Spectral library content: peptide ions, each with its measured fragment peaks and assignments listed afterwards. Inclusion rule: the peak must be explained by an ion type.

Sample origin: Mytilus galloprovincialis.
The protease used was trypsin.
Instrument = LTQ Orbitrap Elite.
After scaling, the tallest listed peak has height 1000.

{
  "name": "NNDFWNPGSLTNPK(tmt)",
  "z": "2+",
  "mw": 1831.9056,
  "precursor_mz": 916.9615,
  "mz_array": [120.081,159.092,212.067,229.093,230.170,240.134,242.113,258.145,327.094,329.182,344.120,355.198,359.193,376.276,377.148,463.194,473.328,491.188,570.287,570.344,587.372,677.270,688.420,1042.612],
  "intensity_array": [525,164,168,309,824,170,103,94,205,59,498,50,44,1000,40,49,843,43,28,27,107,26,125,178],
  "ion": ["Imm-F","Imm-W","b2-NH3","b2","tag ion","int GSL-H2O","int PGS","int GSL","b3-NH3","int LTN","b3","int PGSL","int GSLT","y1","int NDF","a4","y2","b4","int PGSLTN","y3-NH3","y3","b5","y4","y8"]
}
Reliability: very high, 99%

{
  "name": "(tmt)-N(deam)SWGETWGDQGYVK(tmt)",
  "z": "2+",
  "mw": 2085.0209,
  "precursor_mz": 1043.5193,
  "mz_array": [136.076,159.091,230.170,331.140,345.197,349.151,376.275,404.235,432.229,475.343,590.312,618.308,638.408,675.328,695.429,776.373,804.374,806.459,823.486,887.406,905.419,995.535,1181.614,1263.535],
  "intensity_array": [100,150,804,24,1000,39,365,39,149,138,121,52,52,98,108,89,203,88,97,78,115,145,39,83],
  "ion": ["Imm-Y","Imm-W","tag ion","int SWG","b1","int QGY","y1","a2","b2","y2","a3","b3","y3","b4","y4","a5","b5","y5-NH3","y5","b6-H2O","b6","y7","y8","b9"]
}
Reliability: very high, 99%